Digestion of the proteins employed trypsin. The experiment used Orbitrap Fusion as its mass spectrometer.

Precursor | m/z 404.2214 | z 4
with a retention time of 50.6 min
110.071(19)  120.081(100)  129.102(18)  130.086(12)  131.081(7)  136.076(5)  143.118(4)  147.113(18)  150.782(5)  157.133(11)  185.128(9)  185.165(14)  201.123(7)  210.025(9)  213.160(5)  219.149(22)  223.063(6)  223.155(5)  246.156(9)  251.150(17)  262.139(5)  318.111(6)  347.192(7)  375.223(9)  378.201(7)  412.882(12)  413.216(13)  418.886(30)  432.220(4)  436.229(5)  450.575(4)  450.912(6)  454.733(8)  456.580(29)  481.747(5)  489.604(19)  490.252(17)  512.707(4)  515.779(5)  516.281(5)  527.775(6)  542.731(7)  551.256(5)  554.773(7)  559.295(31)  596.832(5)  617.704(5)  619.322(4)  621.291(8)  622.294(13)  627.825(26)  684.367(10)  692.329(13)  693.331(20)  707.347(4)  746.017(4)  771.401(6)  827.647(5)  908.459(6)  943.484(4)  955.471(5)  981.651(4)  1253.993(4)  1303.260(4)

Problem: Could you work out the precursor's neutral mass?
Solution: It is 1612.856 Da, since (m/z − 1.00728) × 4 gives that value.

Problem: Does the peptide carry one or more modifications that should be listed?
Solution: No, none.

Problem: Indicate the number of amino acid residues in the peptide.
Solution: 14 residues in total.

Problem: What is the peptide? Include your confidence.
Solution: FVLHSSRPLTEAEK
Chance of being right: 99%

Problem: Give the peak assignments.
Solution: 110.071 = immonium H, 120.081 = immonium F, 129.102 = y_1-H2O+, 130.086 = y_1-NH3+, 147.113 = y_1+, 185.165 = internal-VL-CO, 213.160 = internal-VL, 219.149 = a_2+, 223.155 = internal-LH-CO, 251.150 = internal-LH, 347.192 = y_3+, 418.886 = y_11+++, 456.580 = y_12+++, 489.604 = y_13+++, 515.779 = y_9++, 516.281 = y_9++ isotope, 559.295 = y_10++, 627.825 = y_11++, 684.367 = y_12++

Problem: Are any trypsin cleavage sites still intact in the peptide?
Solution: Zero missed sites.